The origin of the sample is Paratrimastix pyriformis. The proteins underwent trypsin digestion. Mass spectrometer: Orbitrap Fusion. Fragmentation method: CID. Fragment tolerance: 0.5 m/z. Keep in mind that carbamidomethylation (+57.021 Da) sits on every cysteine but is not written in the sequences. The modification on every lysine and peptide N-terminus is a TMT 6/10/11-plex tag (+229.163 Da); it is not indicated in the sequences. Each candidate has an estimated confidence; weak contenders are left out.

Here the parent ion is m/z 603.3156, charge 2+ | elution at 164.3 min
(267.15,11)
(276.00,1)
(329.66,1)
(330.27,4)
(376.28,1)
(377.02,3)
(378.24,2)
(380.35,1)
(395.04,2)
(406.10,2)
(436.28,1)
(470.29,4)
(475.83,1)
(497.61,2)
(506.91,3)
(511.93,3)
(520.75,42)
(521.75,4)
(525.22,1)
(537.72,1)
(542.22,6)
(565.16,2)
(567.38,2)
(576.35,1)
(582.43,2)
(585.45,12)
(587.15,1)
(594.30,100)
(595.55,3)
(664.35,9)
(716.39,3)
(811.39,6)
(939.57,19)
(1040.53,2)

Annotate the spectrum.
y2	267.15
y4	542.22
b3	565.16
b4	664.35
b5	811.39
b6	939.57
b7	1040.53
prec-H2O^2	594.30

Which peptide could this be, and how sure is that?
MGFVFQTF
Confidence in the match: very strong, 99%

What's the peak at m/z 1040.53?
Identity of m/z 1040.53: b7 - the first 7 residues (MGFVFQT), charge 1+.

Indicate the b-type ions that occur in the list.
b3, b4, b5, b6 and b7.

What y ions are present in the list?
y2 and y4.

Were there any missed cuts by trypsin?
The peptide contains none.